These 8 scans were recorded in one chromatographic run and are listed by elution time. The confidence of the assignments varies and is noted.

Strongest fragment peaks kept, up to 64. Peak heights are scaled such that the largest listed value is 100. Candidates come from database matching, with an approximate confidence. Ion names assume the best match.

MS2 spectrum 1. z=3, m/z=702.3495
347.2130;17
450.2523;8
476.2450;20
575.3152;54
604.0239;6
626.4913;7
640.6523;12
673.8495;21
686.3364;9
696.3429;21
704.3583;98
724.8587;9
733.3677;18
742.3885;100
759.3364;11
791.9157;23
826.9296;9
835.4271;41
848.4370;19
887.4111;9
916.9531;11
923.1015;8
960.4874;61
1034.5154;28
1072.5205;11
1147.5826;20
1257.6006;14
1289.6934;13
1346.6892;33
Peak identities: nothing assigned
Proposed peptides: unknown

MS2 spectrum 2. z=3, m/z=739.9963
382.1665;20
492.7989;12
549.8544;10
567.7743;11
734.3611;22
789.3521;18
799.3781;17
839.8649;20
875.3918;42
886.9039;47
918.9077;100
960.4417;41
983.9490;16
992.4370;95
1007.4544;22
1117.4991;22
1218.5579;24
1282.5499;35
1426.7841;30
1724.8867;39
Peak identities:
734.36 y7
1007.45 y10
1282.55 y12
789.35 y15^2+
839.86 y16^2+
875.39 y17^2+
918.91 y18^2+
992.44 y19^2+
799.38 b8
1117.50 y11-CH4SO
1218.56 y12-CH4SO
886.90 y18-CH4SO^2+
960.44 y19-CH4SO^2+
Proposed peptides:
- AYFSATSAHTC(pam)TGDGNAM(ox)VAR (prob. 0.40)

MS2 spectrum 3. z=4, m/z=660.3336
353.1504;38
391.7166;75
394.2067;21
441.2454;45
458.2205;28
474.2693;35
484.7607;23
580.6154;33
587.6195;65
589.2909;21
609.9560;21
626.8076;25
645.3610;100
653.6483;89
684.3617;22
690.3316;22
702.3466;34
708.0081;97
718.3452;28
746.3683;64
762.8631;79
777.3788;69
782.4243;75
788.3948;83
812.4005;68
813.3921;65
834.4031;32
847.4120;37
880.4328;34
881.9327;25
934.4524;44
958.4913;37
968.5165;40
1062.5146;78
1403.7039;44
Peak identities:
645.36 y7
782.42 y8
391.72 y8^2+
441.25 y9^2+
968.52 y10
484.76 y10^2+
1403.70 y14
702.35 y14^2+
813.39 y24^3+
880.43 b9
708.01 b21^3+
788.39 b24^3+
Proposed peptides:
- VTTTIGYGSP(ox)NKANSYSVHGAALGEK (prob. 0.35)

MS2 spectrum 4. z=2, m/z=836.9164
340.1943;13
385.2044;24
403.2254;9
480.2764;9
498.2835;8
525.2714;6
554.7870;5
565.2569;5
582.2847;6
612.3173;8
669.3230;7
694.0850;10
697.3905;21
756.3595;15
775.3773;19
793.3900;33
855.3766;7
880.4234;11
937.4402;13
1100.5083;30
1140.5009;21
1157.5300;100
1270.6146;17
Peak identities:
793.39 y7
880.42 y8
937.44 y9
1100.51 y10
1157.53 y11
1270.61 y12
403.23 b4
775.38 y7-H2O
1140.50 y11-NH3
612.32 internal PNKANS
Proposed peptides:
- VTTTIGYGSPNKANSY (prob. 0.90)
Formula: C73H113N19O26; Matched intensity: 66%

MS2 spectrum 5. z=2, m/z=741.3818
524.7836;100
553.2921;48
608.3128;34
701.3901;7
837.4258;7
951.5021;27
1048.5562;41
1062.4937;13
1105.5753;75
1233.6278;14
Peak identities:
701.39 y6
951.50 y8
1048.56 y9
524.78 y9^2+
1105.58 y10
553.29 y10^2+
1233.63 y11
837.43 y7-NH3
608.31 y11-H2O^2+
1062.49 b10-NH3
Proposed peptides:
- TFQGPPH(ox)GIQVER (prob. 0.25)
- TFQGPP(ox)HGIQVER (prob. 0.10)
These differ only in where the modification sits.

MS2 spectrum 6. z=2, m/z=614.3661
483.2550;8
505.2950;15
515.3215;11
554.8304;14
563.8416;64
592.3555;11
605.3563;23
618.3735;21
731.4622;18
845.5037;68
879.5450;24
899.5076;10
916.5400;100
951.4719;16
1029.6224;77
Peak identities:
505.30 y3
618.37 y4
731.46 y5
845.50 y6
916.54 y7
1029.62 y8
515.32 y8^2+
563.84 y9^2+
879.55 b8
899.51 y7-NH3
592.36 b6-H2O
605.36 prec-H2O^2+
Proposed peptides:
- TPLANLIRW(ox)K (prob. 0.75)

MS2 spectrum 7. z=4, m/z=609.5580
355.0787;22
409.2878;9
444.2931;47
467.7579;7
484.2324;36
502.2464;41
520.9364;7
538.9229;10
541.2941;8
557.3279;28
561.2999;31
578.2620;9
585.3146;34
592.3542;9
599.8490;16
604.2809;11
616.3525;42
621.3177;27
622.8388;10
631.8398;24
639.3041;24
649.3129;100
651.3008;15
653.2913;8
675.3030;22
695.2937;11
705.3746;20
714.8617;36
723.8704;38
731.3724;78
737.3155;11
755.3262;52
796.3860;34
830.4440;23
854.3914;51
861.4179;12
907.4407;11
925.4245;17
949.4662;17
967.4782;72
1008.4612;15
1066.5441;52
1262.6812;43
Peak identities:
444.29 y4
616.35 y6
755.33 y7
854.39 y8
967.48 y9
1066.54 y10
1262.68 y12
631.84 y12^2+
705.37 y13^2+
502.25 b4
649.31 b5
796.39 b6
925.42 b7
737.32 y7-H2O
949.47 y9-H2O
622.84 y12-H2O^2+
484.23 b4-H2O
585.31 b5-CH4SO
1008.46 b8-H2O
578.26 b9-H2O^2+
621.32 a5
Proposed peptides:
- RM(ox)PTFFETFPVVLVDGDGIVR + an aluminium ion in place of three protons (+23.958 Da) (site open) (prob. 0.80)
- RMP(ox)TFFETFPVVLVDGDGIVR + an aluminium ion in place of three protons (+23.958 Da) (site open) (prob. 0.10)
These differ only in where the modification sits.

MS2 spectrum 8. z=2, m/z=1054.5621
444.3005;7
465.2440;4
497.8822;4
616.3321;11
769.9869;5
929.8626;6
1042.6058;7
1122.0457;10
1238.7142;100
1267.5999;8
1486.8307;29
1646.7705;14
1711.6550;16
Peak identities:
444.30 y4
616.33 y6
1042.61 y10
1238.71 y12
1486.83 y14
Proposed peptides:
- PTFFETFPVVLVDGDGIVR (prob. 0.90)
Formula: C100H150N22O28; Matched intensity: 69%

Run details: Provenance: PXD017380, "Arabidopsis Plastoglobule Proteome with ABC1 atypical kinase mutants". Taxon: Arabidopsis thaliana. The sample: strain: Col-0; time: 2.5 weeks growth; medium: soil, 16 hour photoperiod. The proteins had been digested by trypsin. Note that the instrument was Q Exactive.